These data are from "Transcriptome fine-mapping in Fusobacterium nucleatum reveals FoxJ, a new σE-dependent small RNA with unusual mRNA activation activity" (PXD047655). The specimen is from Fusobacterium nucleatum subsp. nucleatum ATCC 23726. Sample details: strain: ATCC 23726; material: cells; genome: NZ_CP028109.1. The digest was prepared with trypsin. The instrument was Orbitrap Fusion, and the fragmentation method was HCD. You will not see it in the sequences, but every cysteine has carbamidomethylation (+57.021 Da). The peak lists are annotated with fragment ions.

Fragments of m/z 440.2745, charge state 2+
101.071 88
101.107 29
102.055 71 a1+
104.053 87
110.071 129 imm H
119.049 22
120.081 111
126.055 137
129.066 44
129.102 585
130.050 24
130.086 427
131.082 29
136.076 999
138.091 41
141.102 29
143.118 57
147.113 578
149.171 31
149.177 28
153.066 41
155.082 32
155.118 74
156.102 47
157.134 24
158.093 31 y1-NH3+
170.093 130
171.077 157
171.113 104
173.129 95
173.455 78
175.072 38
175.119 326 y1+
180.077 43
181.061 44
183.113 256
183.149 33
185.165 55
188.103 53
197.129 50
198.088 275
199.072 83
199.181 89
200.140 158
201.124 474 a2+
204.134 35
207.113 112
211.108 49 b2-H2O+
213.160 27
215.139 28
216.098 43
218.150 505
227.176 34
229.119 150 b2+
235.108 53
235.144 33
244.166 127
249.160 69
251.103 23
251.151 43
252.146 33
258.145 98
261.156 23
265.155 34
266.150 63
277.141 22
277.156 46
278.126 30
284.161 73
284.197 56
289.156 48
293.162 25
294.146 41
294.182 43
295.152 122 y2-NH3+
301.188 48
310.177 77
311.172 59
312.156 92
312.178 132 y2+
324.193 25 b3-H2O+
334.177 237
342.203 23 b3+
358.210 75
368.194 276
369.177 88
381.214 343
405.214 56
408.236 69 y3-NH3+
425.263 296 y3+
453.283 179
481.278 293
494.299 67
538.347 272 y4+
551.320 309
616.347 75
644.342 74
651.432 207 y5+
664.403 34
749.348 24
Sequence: EVIILHR
Confidence: very high, 99%
Other contenders: none close
Chemical formula: C40H70N12O10
Cleavages seen: 5 of 6
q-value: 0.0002
Residues the ladder does not order: E1-V2
Apparently also in the isolation window: QSIGLYAK (2+, m/z 440.25): y1+ at 147.11 | b2+ at 216.10 | y2+ at 218.15 | y3+ at 381.21 | y4+ at 494.30 | y5+ at 551.32 | y6+ at 664.40